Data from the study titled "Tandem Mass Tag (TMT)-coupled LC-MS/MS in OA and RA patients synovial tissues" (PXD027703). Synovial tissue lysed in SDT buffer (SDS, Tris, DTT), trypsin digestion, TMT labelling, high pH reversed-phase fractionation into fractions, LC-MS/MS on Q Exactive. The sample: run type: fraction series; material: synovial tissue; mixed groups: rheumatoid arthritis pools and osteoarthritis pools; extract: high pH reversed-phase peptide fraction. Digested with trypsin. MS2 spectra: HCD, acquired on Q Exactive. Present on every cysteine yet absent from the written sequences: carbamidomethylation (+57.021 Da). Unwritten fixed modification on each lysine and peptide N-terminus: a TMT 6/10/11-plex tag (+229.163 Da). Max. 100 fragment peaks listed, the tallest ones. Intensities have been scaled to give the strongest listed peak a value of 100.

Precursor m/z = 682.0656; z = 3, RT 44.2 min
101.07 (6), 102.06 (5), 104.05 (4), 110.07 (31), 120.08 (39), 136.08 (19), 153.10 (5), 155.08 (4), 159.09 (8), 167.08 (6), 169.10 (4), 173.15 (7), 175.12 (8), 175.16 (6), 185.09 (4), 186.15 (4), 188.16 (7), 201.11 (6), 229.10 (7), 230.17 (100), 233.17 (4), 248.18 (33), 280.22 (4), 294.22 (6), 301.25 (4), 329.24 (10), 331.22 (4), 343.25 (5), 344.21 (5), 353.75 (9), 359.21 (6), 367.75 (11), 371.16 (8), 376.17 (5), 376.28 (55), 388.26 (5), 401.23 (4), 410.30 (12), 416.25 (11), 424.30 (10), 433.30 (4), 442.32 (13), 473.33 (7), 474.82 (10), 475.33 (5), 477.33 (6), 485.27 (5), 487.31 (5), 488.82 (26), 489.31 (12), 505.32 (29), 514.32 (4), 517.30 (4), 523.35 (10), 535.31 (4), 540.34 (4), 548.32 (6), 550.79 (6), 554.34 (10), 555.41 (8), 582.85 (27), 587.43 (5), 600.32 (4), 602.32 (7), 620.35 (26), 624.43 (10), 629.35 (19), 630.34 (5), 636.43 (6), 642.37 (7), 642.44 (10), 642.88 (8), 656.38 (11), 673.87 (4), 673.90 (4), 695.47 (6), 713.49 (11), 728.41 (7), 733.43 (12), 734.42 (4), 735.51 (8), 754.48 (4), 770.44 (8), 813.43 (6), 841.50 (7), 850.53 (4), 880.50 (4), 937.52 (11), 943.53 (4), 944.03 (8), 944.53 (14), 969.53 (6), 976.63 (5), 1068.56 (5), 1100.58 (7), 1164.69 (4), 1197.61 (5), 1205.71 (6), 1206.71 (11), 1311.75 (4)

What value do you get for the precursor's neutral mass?
M = (m/z − 1.00728) × 3 = 2043.175 Da.

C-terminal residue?
That is lysine (K).

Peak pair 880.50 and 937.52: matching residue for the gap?
The two peaks differ by 57.02; this matches glycine (G), residue mass 57.02.

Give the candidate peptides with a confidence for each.
KFIEMGFIDEK
Confidence in the match: 99%
Close rivals: none

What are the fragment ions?
y1 at 376.28; y2 at 505.32; y3 at 620.35; y4 at 733.43; y5 at 880.50; y6 at 937.52; y7 at 1068.56; y8 at 1197.61; b1 at 587.43; b1 2+ at 294.22; b2 2+ at 367.75; b3 2+ at 424.30; b4 at 976.63; b4 2+ at 488.82; b5 2+ at 554.34; b6 at 1164.69; b6 2+ at 582.85; b7 at 1311.75; b7 2+ at 656.38; b9 2+ at 770.44; y2-H2O at 487.31; imm. E at 102.06; imm. M at 104.05; imm. F at 120.08; intact tag at 230.17
Another precursor seems to contribute: NGLDVLFK/2 at m/z 682.42, with b2 at 401.23; b3 at 514.32; y2 at 523.35; b4 at 629.35; y3 at 636.43; b5 at 728.41; b6 at 841.50; y5 at 850.53